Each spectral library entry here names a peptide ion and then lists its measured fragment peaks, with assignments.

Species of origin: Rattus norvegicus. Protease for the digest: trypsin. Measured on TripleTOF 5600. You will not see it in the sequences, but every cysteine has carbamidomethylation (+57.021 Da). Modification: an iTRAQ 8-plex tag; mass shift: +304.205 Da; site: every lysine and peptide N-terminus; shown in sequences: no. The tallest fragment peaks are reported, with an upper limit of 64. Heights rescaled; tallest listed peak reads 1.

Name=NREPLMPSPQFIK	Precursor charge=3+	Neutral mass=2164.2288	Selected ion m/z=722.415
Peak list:
(110.074,0.24)
(143.102,0.24)
(157.096,0.25)
(185.097,0.29)
(201.180,1.00)
(219.196,0.58)
(221.190,0.25)
(226.118,0.57)
(296.154,0.27)
(312.175,0.24)
(340.167,0.27)
(374.233,0.20)
(419.248,0.35) <b1>
(419.297,0.24)
(451.304,0.48)
(451.331,0.38)
(458.280,0.26)
(533.328,0.24)
(564.396,0.35) <y2>
(570.283,0.15)
(572.270,0.16)
(575.354,0.19) <b2>
(582.333,0.15)
(606.837,0.17)
(615.354,0.26)
(659.387,0.19)
(675.389,0.16)
(677.385,0.19)
(687.346,0.24)
(687.390,0.16)
(704.408,0.53) <b3>
(711.494,0.25)
(712.464,0.30)
(741.363,0.19)
(801.459,0.29) <b4>
(816.466,0.21)
(822.498,0.17) <y4-NH3>
(880.471,0.16)
(886.533,0.58)
(886.546,0.70)
(898.466,0.17)
(899.516,0.15)
(914.482,0.19)
(914.555,0.55)
(914.570,0.15)
(915.534,0.24)
(936.600,0.39) <y5>
(937.591,0.10)
(1017.568,0.45)
(1017.673,0.15)
(1018.596,0.24)
(1045.567,0.59) <b6>
(1045.594,0.50)
(1201.646,0.16)
(1202.743,0.16)
(1212.631,0.15) <b8-NH3>
(1229.661,0.30) <b8>
(1268.687,0.19)
ID confidence: 99%

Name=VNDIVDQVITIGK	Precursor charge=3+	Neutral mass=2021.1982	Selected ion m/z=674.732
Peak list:
(110.072,0.09)
(143.107,0.07)
(145.096,0.05)
(145.104,0.06)
(147.109,0.10)
(187.143,0.10) <int IT-CO>
(201.181,0.40)
(203.183,0.17)
(205.188,0.06)
(215.102,0.06) <int VD>
(215.139,0.05) <int IT>
(219.193,0.21)
(221.192,0.05)
(227.118,0.05)
(230.077,0.06) <int ND>
(244.090,0.14) <int DQ>
(290.151,0.05)
(305.212,0.18) <tag ion>
(343.162,0.08) <int NDI>
(373.720,0.06)
(376.280,0.05) <a1>
(404.274,0.36) <b1>
(407.220,0.05)
(418.291,0.07)
(425.236,0.05)
(451.302,0.15)
(451.320,0.13) <y1>
(496.275,0.06)
(507.335,0.05)
(508.331,0.56) <y2>
(508.351,0.14)
(518.318,0.12) <b2>
(518.342,0.04)
(533.315,0.10)
(533.330,0.07)
(580.341,0.04) <y8-H2O^2>
(604.346,0.08)
(616.338,0.04)
(621.411,0.09)
(621.430,0.06) <y3>
(633.303,0.07)
(633.328,0.37)
(633.347,1.00) <b3>
(718.442,0.06)
(722.433,0.05)
(722.458,0.20) <y4>
(722.490,0.07)
(746.425,0.74) <b4>
(751.417,0.12)
(835.535,0.13)
(835.571,0.04) <y5>
(845.472,0.12)
(845.506,0.22) <b5>
(864.497,0.05)
(960.489,0.13)
(960.524,0.19) <b6>
(960.556,0.07)
(977.537,0.06)
(993.528,0.04)
(1064.605,0.05)
(1088.549,0.16)
(1088.585,0.15) <b7>
(1088.611,0.07)
(1187.658,0.04) <b8>
ID confidence: 99%

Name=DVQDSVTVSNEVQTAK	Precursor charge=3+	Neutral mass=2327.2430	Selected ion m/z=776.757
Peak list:
(101.079,0.12)
(110.071,0.14)
(141.097,0.14)
(143.107,0.14)
(145.104,0.18)
(147.110,0.12)
(173.131,0.10)
(183.113,0.15)
(201.171,0.12)
(201.181,0.47)
(201.196,0.21)
(202.078,0.14)
(203.189,0.19)
(205.189,0.12)
(211.116,0.14)
(213.092,0.14)
(219.191,0.31)
(221.199,0.16)
(228.139,0.12)
(240.117,0.12)
(244.092,0.16)
(255.139,0.11)
(270.147,0.14)
(314.101,0.14)
(317.205,0.12)
(331.133,0.14)
(367.160,0.16)
(385.166,0.16)
(417.254,0.12) <y5-NH3^2>
(419.232,0.24)
(420.236,1.00) <b1>
(430.212,0.14)
(450.314,0.20)
(451.309,0.49)
(474.249,0.12)
(475.245,0.14)
(518.294,0.12)
(519.308,0.45) <b2>
(522.354,0.16) <y2>
(623.406,0.20) <y3>
(647.352,0.29)
(676.396,0.16)
(676.438,0.16)
(733.432,0.12)
(734.407,0.18)
(734.452,0.14)
(751.476,0.14) <y4>
(762.378,0.25)
(762.408,0.24) <b4>
(831.392,0.35)
(833.489,0.12) <y5-NH3>
(849.393,0.14)
(849.447,0.12)
(849.470,0.12)
(850.538,0.16) <y5>
(920.541,0.11)
(930.485,0.16) <b6-H2O>
(948.459,0.12)
(1031.511,0.49) <b7-H2O>
(1049.525,0.10)
(1049.534,0.14) <b7>
(1049.579,0.12)
(1130.569,0.12)
(1246.534,0.20)
ID confidence: 99%